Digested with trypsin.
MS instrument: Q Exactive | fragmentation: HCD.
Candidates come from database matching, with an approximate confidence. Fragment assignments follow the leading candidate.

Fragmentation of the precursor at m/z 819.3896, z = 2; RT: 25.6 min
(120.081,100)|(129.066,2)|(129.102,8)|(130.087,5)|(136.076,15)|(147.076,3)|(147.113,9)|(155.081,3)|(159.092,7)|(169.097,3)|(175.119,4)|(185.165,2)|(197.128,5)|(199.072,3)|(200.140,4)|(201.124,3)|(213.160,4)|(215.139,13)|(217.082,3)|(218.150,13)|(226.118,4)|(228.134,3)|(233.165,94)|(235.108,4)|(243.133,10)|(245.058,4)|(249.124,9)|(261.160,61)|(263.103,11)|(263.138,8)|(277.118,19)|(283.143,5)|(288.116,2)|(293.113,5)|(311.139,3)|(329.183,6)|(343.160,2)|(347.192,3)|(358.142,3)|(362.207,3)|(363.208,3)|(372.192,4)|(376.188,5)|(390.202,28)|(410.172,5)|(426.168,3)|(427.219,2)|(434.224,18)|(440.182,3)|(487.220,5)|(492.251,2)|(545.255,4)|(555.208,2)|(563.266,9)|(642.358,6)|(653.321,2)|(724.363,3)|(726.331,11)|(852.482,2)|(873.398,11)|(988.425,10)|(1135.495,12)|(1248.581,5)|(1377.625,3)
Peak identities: y1 at 147.113, y2 at 218.150, y3 at 347.192, y4 at 434.224, y5 at 563.266, y6 at 726.331, y7 at 873.398, y8 at 988.425, y9 at 1135.495, y10 at 1248.581, y11 at 1377.625, b2 at 261.160, b3 at 390.202, y1-H2O at 129.102, y1-NH3 at 130.087, y2-H2O at 200.140, y2-NH3 at 201.124, y3-H2O at 329.183, y5-H2O at 545.255, b3-H2O at 372.192, a2 at 233.165, a3 at 362.207, int ES-H2O at 199.072, int EL-CO at 215.139, int ES at 217.082, int FD-CO at 235.108, int EL at 243.133, int FE-CO at 249.124, int FD at 263.103, int FE at 277.118, int FY-CO at 283.143, int SEA at 288.116, int YE at 293.113, int FY at 311.139, int LFD at 376.188, int FDF at 410.172, int DFY at 426.168, int FYE at 440.182, int DFYE at 555.208, F immonium at 120.081, Y immonium at 136.076
Peptide: LFELFDFYESEAK
Probability correct: 0.99
Formula: C79H108N14O24
Calculated monoisotopic mass: 1636.7661 Da
Precursor error: -0.9 ppm
Explained intensity: 87%
Bond coverage: 11 of 12
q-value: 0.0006
Measured neutral mass: 1636.765 Da
Order not fixed by the main ion series: L1-F2